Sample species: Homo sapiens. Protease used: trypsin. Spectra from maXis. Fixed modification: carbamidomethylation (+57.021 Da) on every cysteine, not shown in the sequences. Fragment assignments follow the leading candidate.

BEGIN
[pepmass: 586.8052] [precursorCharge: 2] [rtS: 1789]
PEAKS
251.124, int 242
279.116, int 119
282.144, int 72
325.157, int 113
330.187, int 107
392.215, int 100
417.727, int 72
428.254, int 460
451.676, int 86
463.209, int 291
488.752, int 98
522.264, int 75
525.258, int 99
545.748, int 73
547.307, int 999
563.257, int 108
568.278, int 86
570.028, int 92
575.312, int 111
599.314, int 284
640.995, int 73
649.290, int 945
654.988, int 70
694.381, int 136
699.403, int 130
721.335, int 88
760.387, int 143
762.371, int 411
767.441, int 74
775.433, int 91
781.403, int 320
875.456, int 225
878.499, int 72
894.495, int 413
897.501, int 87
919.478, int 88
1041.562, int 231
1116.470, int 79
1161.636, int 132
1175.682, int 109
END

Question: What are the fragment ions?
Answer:
mz,ion
251.124,a2+
279.116,b2+
547.307,y5+
694.381,y6+
781.403,y7+
894.495,y8+
1041.562,y9+

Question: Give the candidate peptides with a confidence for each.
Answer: {"MFLSFPTTKT": "confident"}